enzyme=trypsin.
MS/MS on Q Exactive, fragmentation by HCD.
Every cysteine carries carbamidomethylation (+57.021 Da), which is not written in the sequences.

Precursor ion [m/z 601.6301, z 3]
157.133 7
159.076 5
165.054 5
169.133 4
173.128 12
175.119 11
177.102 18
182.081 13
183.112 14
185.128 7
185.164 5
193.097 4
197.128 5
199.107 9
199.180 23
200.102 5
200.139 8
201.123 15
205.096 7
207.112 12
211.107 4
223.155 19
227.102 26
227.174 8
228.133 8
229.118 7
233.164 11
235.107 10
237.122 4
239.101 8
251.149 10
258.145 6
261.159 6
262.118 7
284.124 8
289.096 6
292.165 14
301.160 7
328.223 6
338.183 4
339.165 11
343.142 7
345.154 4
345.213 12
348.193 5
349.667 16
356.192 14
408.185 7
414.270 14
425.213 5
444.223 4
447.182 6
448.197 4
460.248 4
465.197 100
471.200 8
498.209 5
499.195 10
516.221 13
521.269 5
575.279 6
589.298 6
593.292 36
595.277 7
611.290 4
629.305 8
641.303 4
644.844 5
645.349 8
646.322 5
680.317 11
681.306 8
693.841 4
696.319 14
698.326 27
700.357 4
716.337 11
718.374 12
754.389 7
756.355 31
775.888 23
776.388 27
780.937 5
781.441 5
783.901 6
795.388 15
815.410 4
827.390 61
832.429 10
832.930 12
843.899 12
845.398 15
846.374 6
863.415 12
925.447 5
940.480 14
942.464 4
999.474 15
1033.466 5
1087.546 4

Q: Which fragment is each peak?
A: 157.133 internal IA-CO, 173.128 internal IS-CO, 182.081 y(1), 183.112 internal IS-H2O, 185.128 internal IA, 199.107 internal PE-CO, 200.139 a(2), 201.123 internal IS, 207.112 internal SF-CO, 211.107 b(2)-NH3, 227.102 internal PE, 228.133 b(2), 233.164 internal FI-CO, 235.107 internal SF, 239.101 y(2), 261.159 internal FI, 284.124 internal PEG, 289.096 internal QC, 292.165 internal YK, 338.183 b(3)-H2O, 339.165 b(3)-NH3, 348.193 internal ISF, 356.192 b(3), 447.182 y(4)-H2O, 465.197 y(4), 498.209 b(4)-H2O, 499.195 b(4)-NH3, 516.221 b(4), 575.279 y(5)-H2O, 593.292 y(5), 611.290 b(5)-H2O, 629.305 b(5), 698.326 b(6)-H2O, 716.337 b(6), 718.374 b(12)++, 756.355 y(6), 827.390 y(7), 845.398 b(7)-H2O, 846.374 b(7)-NH3, 863.415 b(7), 940.480 y(8), 1087.546 y(9)

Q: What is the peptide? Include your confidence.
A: QVQCISFIAYKPEGY
Confidence: 99%

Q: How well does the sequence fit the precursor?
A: Theoretical m/z 601.6309; mass error -1.3 ppm.

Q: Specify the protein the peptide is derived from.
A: Ribulose bisphosphate carboxylase small subunit, chloroplastic 1 (RBCS1, P69250, Nicotiana sylvestris), residues 166 to 180; it is shared, with other genes numbering 11.